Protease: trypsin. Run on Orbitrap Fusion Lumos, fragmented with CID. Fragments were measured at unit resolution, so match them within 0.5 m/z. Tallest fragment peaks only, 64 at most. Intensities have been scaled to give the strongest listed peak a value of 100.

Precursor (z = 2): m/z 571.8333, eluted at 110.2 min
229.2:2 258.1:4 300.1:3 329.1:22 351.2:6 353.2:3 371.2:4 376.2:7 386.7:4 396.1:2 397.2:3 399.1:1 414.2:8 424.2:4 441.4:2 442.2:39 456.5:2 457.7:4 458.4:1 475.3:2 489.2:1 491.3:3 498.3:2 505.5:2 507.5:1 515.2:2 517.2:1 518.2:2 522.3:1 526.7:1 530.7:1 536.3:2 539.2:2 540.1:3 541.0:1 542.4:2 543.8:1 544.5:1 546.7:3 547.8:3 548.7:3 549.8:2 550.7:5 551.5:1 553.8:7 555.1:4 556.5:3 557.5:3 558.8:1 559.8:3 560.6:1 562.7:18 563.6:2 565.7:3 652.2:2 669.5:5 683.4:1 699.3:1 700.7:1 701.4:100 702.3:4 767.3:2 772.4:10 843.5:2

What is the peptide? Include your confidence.
  IDAAAPLDK[+229.1629] | very high

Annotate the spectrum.
300.1 → b_3
351.2 → y_4(2+)
353.2 → b_4-H2O
371.2 → b_4
376.2 → y_1
386.7 → y_5(2+)
414.2 → a_5
424.2 → b_5-H2O
442.2 → b_5
457.7 → y_7(2+)
491.3 → y_2
562.7 → precursor-H2O(2+)
652.2 → b_7
701.4 → y_4
702.3 → y_4+i
772.4 → y_5
843.5 → y_6

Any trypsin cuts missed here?
It has none.

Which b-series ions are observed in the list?
b3, b4, b5 and b7.